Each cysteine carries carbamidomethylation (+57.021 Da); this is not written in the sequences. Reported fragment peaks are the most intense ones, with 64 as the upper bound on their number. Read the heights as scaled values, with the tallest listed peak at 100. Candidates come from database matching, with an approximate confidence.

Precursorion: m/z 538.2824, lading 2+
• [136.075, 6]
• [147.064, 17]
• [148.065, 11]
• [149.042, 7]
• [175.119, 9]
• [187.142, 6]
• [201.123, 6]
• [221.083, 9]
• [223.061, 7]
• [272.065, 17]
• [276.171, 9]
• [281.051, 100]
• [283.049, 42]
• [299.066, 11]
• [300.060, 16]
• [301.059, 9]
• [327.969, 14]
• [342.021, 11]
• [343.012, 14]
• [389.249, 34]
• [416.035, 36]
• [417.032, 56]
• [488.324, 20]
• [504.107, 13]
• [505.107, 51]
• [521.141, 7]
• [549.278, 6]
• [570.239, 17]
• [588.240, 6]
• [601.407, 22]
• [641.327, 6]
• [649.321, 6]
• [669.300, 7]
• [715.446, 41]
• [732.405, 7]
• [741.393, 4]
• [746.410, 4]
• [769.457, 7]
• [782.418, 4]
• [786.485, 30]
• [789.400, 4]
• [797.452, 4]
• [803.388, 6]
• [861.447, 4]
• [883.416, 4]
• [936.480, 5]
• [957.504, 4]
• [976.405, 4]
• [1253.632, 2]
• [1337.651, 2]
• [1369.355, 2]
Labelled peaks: 175.119 (y1), 276.171 (y2), 389.249 (y3), 488.324 (y4), 601.407 (y5), 715.446 (y6), 786.485 (y7), 588.240 (b5), 769.457 (y7-17), 272.065 (b2-18), 570.239 (b5-18), 669.300 (b6-18)
Interpretation: ECANLVLTR - 99%
Modified residues: only the fixed ones; Calculated mass: 1074.5492 Da; Precursor error: +1.0 ppm; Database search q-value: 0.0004

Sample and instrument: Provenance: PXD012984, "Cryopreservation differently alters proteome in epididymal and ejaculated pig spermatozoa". This sample is of Sus scrofa domesticus origin. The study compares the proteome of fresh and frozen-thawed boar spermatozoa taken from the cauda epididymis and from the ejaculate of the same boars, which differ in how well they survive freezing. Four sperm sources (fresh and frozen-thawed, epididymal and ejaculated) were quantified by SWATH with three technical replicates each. Sperm pellets extracted in urea/thiourea/CHAPS buffer, cleaned by 1D SDS-PAGE, in-gel trypsin digestion; nanoLC C18 180 min gradient on TripleTOF 5600, data-dependent acquisition for the spectral library and SWATH for quantification. Sample details: material: spermatozoa. Protease for the digest: trypsin. What were the spectra measured on? TripleTOF 5600.